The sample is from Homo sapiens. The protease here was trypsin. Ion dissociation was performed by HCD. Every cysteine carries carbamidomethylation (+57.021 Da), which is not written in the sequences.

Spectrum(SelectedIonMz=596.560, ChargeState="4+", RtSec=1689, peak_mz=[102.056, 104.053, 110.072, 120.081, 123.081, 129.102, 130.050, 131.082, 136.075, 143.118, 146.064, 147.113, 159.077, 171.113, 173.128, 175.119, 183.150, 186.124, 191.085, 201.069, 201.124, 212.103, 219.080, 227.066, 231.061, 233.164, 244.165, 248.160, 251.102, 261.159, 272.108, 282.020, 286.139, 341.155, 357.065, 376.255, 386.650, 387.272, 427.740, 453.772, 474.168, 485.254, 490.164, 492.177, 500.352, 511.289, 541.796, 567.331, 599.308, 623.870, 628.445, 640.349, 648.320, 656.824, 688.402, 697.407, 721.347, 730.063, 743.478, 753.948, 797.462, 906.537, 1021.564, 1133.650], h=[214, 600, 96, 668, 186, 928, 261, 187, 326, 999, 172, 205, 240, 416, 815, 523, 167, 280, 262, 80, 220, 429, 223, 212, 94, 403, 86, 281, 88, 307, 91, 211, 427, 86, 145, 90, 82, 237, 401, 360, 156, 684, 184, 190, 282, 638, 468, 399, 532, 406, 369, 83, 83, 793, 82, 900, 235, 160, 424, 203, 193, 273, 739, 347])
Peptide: MSASDPNSSIFLTDTAKQIKTK
ID confidence: fairly high, 90%
Modifications: none | Monoisotopic mass: 2382.2101 Da | Source protein: Tryptophan--tRNA ligase, cytoplasmic (WARS1, P23381) | Protein positions: 350-371 | Species: Homo sapiens | Neutral mass: 2382.211 Da | Order not fixed by the main ion series: M1-S2, A3-D5, P6-S8, T13-I19
Identified fragments:
M immonium	104.053
F immonium	120.081
y1-H2O	129.102
y1	147.113
a2	191.085
b2-H2O	201.069
b2	219.080
y2	248.160
b3-H2O	272.108
y3	376.255
b5-H2O	474.168
b5	492.177
y10²⁺	567.331
y11²⁺	623.870
y12-H2O²⁺	688.402
y12²⁺	697.407
y13²⁺	753.948
y14²⁺	797.462
y10	1133.650
Probably mixed in: GIDYDKLIVR/2 at m/z 596.34, with b2 171.113, y1 175.119, b3 286.139, y3 387.272, y4 500.352, y6 743.478, y7 906.537, y8 1021.564